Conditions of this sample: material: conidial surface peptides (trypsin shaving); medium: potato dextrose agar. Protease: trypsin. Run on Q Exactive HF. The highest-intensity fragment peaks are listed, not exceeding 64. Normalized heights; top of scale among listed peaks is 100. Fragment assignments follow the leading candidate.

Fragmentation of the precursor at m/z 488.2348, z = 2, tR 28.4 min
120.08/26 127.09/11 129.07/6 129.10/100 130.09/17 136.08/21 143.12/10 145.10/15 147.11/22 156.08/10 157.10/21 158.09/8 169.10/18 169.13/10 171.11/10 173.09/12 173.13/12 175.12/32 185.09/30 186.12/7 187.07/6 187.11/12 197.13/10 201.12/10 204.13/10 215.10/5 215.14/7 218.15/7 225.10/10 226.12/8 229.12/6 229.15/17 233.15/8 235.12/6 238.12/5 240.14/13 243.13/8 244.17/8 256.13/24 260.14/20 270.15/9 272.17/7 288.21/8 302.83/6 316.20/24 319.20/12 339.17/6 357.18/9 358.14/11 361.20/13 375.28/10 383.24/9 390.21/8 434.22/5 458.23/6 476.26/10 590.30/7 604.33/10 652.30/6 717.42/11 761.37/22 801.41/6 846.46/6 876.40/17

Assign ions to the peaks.
175.12 = y1, 476.26 = y4, 590.30 = y5, 761.37 = y7, 876.40 = y8, 215.10 = b2, 158.09 = y1-17, 187.11 = a2, 120.08 = Imm-F

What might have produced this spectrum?
VDGNNGPFR (confident, 99%)

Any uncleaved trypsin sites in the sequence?
No site was missed.

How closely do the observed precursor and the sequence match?
Using the theoretical m/z of 488.2358, one obtains an error of -2.0 ppm.

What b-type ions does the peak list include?
b2.

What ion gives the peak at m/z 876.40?
Peak at m/z 876.40, assigned y8: the last 8 residues (DGNNGPFR), charge 1+.